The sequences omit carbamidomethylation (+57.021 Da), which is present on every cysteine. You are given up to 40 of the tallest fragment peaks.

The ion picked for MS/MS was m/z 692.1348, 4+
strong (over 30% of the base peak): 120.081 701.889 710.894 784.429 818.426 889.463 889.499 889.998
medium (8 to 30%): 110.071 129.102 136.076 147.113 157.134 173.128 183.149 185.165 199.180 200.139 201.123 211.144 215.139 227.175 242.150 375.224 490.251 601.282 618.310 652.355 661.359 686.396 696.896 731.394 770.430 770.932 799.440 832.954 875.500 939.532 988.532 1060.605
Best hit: ILGSVKEEIHQSVFPLVASLQDVEK
How sure: 99%
Modified residues: none; Molecular formula: C125H205N31O39; Calculated monoisotopic mass: 2764.5011 Da; Matched intensity: 83%; Cleavages seen: 13 of 24; From protein: Periplasmic protein (SMUL_0217, A0AA86AJ60); Order not fixed by the main ion series: G3-S12, V23-E24
Assigned peaks: {"110.07": "Imm-H", "120.08": "Imm-F", "129.10": "y1-H2O", "147.11": "y1", "173.13": "internal SL-CO", "183.15": "internal PL-CO", "199.18": "a2", "201.12": "internal SL", "211.14": "internal PL", "227.18": "b2", "242.15": "internal LQ", "375.22": "y3", "490.25": "y4", "601.28": "y5-NH3", "618.31": "y5", "652.36": "b12-H2O^2+", "661.36": "b12^2+", "701.89": "b13-H2O^2+", "710.89": "b13^2+", "731.39": "y6", "784.43": "b14^2+", "818.43": "y7", "832.95": "b15^2+", "889.46": "y8", "889.50": "b16^2+", "890.00": "b16^2+ isotope", "988.53": "y9"}

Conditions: Species listed for the study: Sulfurospirillum multivorans and Sulfurospirillum cavolei NBRC 109482. Sample details: material: cells; extract: crude extract, short SDS gel cleanup. The proteins underwent trypsin digestion. Instrument: Orbitrap Fusion, HCD.